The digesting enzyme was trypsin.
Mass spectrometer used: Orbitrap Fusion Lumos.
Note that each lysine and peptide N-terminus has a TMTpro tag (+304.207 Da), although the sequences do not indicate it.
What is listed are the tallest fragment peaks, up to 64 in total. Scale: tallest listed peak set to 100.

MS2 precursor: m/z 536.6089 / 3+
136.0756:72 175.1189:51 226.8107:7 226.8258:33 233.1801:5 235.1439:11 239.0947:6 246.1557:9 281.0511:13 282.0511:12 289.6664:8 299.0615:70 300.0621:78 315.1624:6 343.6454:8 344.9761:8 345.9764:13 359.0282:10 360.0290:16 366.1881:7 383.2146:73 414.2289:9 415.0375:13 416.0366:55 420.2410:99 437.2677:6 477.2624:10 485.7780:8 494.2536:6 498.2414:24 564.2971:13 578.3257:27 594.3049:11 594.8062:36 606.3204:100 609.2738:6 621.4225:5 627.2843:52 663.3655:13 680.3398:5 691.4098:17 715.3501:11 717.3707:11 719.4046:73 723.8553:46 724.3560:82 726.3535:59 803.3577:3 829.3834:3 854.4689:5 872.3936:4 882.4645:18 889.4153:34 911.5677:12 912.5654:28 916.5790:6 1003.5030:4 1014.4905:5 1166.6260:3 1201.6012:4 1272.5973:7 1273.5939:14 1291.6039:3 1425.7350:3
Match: DWLYVEDHAR
Match probability: 0.99
Elemental formula: C67[13C]7H107N17[15N]2O21 | Calculated mass: 1606.8064 Da | Share of listed intensity explained: 50% | Bond coverage: 9 of 9 | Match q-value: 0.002 | Measured neutral mass: 1606.805 Da | Order not shown by the fragments: none
Fragment annotation: 606.3204: b2; 420.2410: b1; 719.4046: b3; 383.2146: y3; 136.0756: imm. Y; 726.3535: y6; 627.2843: y5; 175.1189: y1; 889.4153: y7; 578.3257: a2; 498.2414: y4; 882.4645: b4; 691.4098: a3; 246.1557: y2; 366.1881: y3-17; 609.2738: y5-18; 854.4689: a4; 872.3936: y7-17